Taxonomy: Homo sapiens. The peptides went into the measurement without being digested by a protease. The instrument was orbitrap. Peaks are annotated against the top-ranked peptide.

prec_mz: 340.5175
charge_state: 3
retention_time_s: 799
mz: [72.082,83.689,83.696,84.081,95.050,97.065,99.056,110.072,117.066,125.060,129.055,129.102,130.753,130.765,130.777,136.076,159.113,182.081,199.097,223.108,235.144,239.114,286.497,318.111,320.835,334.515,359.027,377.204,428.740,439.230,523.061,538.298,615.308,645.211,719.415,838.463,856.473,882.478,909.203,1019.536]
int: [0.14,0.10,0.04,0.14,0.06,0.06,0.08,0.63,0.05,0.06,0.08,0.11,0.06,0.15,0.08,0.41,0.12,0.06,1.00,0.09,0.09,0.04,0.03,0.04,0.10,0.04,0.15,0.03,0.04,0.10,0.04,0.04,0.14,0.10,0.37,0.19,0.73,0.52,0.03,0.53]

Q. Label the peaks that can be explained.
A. 182.081: y1, 439.230: y3, 538.298: y4, 882.478: y7, 838.463: b7, 334.515: parent-H2O+++, 1019.536: parent, 72.082: imm(V), 110.072: imm(H), 136.076: imm(Y)

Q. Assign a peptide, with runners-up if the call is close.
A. HSRTVTRY
Posterior probability: 0.95

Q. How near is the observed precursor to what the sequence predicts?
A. Computed m/z 340.5176, giving -0.2 ppm error.

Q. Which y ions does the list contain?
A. y1, y3, y4 and y7.

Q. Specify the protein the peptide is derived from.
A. Membrane protein BRI3 (BRI3, O95415), residues 60 to 67.

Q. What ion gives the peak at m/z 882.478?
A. For m/z 882.478, the assignment is y7: the last 7 residues (SRTVTRY), charge 1+.